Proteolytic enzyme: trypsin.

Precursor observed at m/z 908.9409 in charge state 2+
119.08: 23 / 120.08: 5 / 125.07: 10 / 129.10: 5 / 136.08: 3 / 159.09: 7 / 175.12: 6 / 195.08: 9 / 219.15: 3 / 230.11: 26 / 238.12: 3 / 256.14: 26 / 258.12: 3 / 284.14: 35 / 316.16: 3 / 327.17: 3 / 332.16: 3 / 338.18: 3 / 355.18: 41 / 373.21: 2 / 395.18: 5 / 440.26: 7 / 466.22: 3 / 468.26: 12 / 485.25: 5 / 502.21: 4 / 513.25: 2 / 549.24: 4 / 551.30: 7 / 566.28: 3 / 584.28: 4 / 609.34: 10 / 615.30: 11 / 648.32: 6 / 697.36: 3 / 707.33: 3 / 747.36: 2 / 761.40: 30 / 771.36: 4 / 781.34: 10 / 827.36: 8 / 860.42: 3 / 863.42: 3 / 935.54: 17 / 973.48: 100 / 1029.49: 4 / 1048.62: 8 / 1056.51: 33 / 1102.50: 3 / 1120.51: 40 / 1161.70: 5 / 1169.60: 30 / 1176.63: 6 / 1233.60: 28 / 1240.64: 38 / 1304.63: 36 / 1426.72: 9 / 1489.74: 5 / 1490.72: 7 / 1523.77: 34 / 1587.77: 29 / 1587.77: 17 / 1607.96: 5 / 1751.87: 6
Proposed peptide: TQPWAIM[Oxidation]PDLYFYR
How sure: 0.99
Calculated mass: 1815.8654 Da | Matched intensity: 74% | Cleavages seen: 11 of 13 | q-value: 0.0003
Peak labels:
- 120.08: imm(F)
- 136.08: imm(Y)
- 159.09: imm(W)
- 175.12: y1
- 230.11: b2
- 256.14: PW-CO internal
- 284.14: PW internal
- 327.17: b3
- 332.16: AIM[Oxidation] internal
- 338.18: y2
- 355.18: PWA internal
- 485.25: y3
- 513.25: b4
- 566.28: b5-H2O
- 584.28: b5
- 615.30: PWAIM[Oxidation] internal
- 648.32: y4
- 697.36: b6
- 761.40: y5
- 973.48: y7
- 1056.51: y8-CH4SO
- 1102.50: y8-H2O
- 1120.51: y8
- 1169.60: y9-CH4SO
- 1233.60: y9
- 1240.64: y10-CH4SO
- 1304.63: y10
- 1426.72: y11-CH4SO
- 1490.72: y11
- 1523.77: y12-CH4SO
- 1587.77: y12